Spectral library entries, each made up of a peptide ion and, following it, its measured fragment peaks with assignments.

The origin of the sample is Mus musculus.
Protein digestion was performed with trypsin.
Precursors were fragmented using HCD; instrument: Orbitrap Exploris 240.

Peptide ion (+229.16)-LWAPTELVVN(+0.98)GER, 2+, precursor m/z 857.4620
(110.070, 14)
(112.086, 3) = immonium R-NH3
(116.069, 3)
(120.079, 13)
(136.074, 6)
(158.090, 8) = y1-NH3
(159.089, 4) = immonium W
(171.110, 3) = PT-CO internal
(173.147, 3)
(175.116, 27) = y1
(176.157, 3)
(186.150, 2)
(188.157, 5)
(197.125, 3)
(199.104, 3) = PT internal
(201.120, 3)
(228.097, 3)
(228.107, 9)
(229.115, 2)
(230.166, 52) = intact tag
(248.176, 9)
(269.120, 3)
(302.093, 3) = N(+0.98)GE internal
(310.134, 4) = PTE-H2O internal
(315.254, 21) = a1
(326.141, 6)
(328.145, 5) = PTE internal
(343.249, 42) = b1
(344.151, 4) = y3-NH3
(361.178, 100) = y3
(376.270, 8)
(413.233, 3)
(430.198, 5)
(441.228, 10) = PTEL internal
(458.193, 3) = y4-H2O
(459.176, 11) = y4-NH3
(473.322, 3)
(476.203, 36) = y4
(489.353, 3)
(501.332, 11) = a2
(512.263, 3)
(529.325, 40) = b2
(540.295, 7) = PTELV internal
(572.368, 10) = a3
(600.362, 40) = b3
(611.330, 3)
(674.337, 3) = y6
(698.337, 2)
(787.415, 10) = y7
(798.456, 3) = b5
(899.505, 5) = a6
(927.498, 21) = b6
(1017.503, 2) = y9
(1040.580, 15) = b7
(1114.554, 21) = y10
(1139.646, 8) = b8
(1185.592, 16) = y11
(1353.744, 6) = b10
(1371.669, 13) = y12
(1484.756, 4)
(1555.794, 7)
(1556.780, 8)
(1558.804, 5)
(1559.792, 7)
Conf.: 99%

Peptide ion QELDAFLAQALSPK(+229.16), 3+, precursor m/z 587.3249
(110.070, 6)
(113.621, 4)
(120.079, 28) = immonium F
(153.018, 4)
(156.420, 4)
(157.094, 5)
(157.131, 5) = LA-CO internal
(173.125, 5)
(185.125, 5) = LA internal
(200.099, 16) = AQ internal
(211.126, 4)
(228.099, 7)
(228.109, 7)
(230.166, 33) = intact tag
(236.663, 6)
(237.165, 21) = y2(2+)
(240.095, 4) = b2-H2O
(258.104, 8) = b2
(280.679, 7) = y3(2+)
(300.150, 7) = LDA internal
(328.924, 4)
(334.134, 6) = DAF internal
(371.186, 6) = b3
(376.270, 51) = y1
(405.171, 5)
(411.180, 5)
(447.217, 5) = LDAF internal
(469.186, 13) = b4-NH3
(473.321, 100) = y2
(518.252, 6)
(539.236, 9) = b5-H2O
(540.220, 9) = b5-NH3
(542.343, 5) = y3-H2O
(557.248, 7) = b5
(560.351, 41) = y3
(673.433, 16) = y4
(676.319, 6) = a6
(686.301, 18) = b6-H2O
(687.290, 5) = b6-NH3
(704.316, 24) = b6
(710.830, 4)
(744.471, 10) = y5
(799.386, 9) = b7-H2O
(817.394, 11) = b7
(982.615, 5)
(1155.523, 4)
(1540.440, 5)
Conf.: 99%

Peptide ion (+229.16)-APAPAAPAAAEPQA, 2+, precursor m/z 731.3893
(110.070, 7)
(115.085, 19) = AA-CO internal
(141.100, 8) = PA-CO internal
(143.079, 3) = AA internal
(169.095, 20) = PA internal
(171.110, 3)
(181.095, 5)
(198.121, 17) = PQ-CO internal
(199.105, 4)
(200.100, 21) = y2-H2O
(201.084, 24) = y2-NH3
(209.089, 5)
(218.110, 23) = y2
(226.115, 62) = PQ internal
(230.110, 3)
(230.166, 22) = intact tag
(240.131, 31) = APA internal
(248.177, 3)
(252.131, 3)
(273.208, 8) = a1
(283.172, 4)
(283.674, 4)
(298.135, 20) = y3-NH3
(301.202, 25) = b1
(311.167, 11) = APAA internal
(315.161, 73) = y3
(319.193, 8)
(337.146, 6)
(337.182, 8) = PAPA internal
(354.711, 12)
(358.223, 8)
(376.270, 6)
(380.223, 4)
(398.254, 7) = b2
(403.236, 8)
(408.218, 13) = PAPAA internal
(412.213, 3)
(438.754, 4)
(440.207, 7) = PAAAE internal
(441.296, 10) = a3
(469.290, 32) = b3
(479.253, 6) = PAAPAA internal
(489.352, 5)
(550.290, 4)
(566.342, 3) = b4
(583.331, 8)
(602.435, 3)
(609.383, 15) = a5
(626.373, 4)
(637.377, 53) = b5
(654.368, 12)
(680.418, 24) = a6
(699.367, 5)
(708.412, 100) = b6
(718.377, 4)
(739.490, 3)
(848.508, 4) = a8
(876.500, 11) = b8
(919.542, 6) = a9
(947.535, 16) = b9
(990.578, 4) = a10
(1018.572, 14) = b10
(1119.616, 5) = a11
(1147.611, 12) = b11
Conf.: 99%

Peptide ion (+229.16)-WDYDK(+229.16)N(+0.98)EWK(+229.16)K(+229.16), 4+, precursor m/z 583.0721
(120.079, 11)
(136.074, 7) = immonium Y
(155.124, 9)
(156.121, 8)
(158.127, 7)
(158.134, 8)
(159.089, 7) = immonium W
(173.147, 10)
(176.157, 6)
(186.150, 8)
(188.157, 10)
(230.166, 100) = intact tag
(371.567, 8)
(376.270, 37) = y1
(416.243, 7) = b1
(460.303, 13) = y3(2+)
(507.644, 24) = y6(3+)
(524.823, 39) = y4(2+)
(531.268, 45) = b2
(532.358, 21)
(556.845, 13)
(600.339, 23) = y8(3+)
(619.317, 10)
(638.682, 9) = y9(3+)
(641.320, 24) = b6(2+)
(645.439, 7)
(658.008, 11)
(675.858, 10)
(681.901, 13)
(683.403, 13)
(683.902, 13)
(691.467, 16)
(700.705, 25)
(705.839, 7) = b7(2+)
(711.376, 8)
(718.714, 7)
(719.044, 11)
(719.713, 14)
(724.386, 62)
(724.718, 97)
(726.934, 6)
(734.384, 6)
(809.354, 45) = b4
(820.944, 8)
(821.446, 14)
(878.955, 8)
(890.515, 7)
(894.525, 6)
(908.952, 7)
(971.497, 11)
(972.997, 11)
(998.502, 9)
(999.501, 13)
(1002.007, 16)
(1006.528, 7)
(1007.014, 34)
(1008.012, 50)
(1010.019, 37)
(1011.018, 38)
(1124.506, 9)
(1127.515, 9)
(1854.899, 9)
(1857.905, 7)
(1866.906, 7)
Conf.: 99%